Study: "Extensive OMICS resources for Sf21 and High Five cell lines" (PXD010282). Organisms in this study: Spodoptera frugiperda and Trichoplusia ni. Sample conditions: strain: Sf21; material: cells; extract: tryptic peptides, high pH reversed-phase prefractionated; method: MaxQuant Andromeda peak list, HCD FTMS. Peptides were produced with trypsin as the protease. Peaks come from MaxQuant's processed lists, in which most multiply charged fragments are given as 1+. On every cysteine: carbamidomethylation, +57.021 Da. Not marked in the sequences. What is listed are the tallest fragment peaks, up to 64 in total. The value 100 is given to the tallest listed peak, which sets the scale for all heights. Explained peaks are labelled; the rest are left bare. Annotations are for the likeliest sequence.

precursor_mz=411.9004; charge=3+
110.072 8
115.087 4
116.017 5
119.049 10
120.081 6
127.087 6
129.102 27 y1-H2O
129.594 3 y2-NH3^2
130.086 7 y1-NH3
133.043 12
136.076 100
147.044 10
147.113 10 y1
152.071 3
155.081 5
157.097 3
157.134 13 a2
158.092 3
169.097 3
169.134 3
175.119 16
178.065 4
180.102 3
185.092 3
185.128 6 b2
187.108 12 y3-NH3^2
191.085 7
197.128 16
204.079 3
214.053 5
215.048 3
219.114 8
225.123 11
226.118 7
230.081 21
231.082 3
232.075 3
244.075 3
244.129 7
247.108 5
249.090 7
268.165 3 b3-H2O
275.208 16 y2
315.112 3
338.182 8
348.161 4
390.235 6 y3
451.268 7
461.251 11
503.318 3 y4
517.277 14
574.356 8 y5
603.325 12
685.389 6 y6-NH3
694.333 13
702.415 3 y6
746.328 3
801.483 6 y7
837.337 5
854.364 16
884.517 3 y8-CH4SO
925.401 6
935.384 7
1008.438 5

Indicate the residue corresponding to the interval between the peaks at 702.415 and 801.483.
The separation is 99.068, consistent with valine (V) at residue mass 99.068.

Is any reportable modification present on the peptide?
Yes. Modification entry: oxidation on M4.

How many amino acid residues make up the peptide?
It has 11 residues.

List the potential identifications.
LATM[Oxidation]VQAIDKK
Posterior probability: 0.99

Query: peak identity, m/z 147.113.
m/z 147.113 is y1: the last residue (K), charge 1+.

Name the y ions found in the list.
y1, y2, y3, y4, y5, y6 and y7.

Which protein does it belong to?
Tetratricopeptide repeat protein 5 (LOC118271204, A0A9R0D791, Spodoptera frugiperda), residues 299 to 309.

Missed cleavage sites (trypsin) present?
Yes, 1: after K10.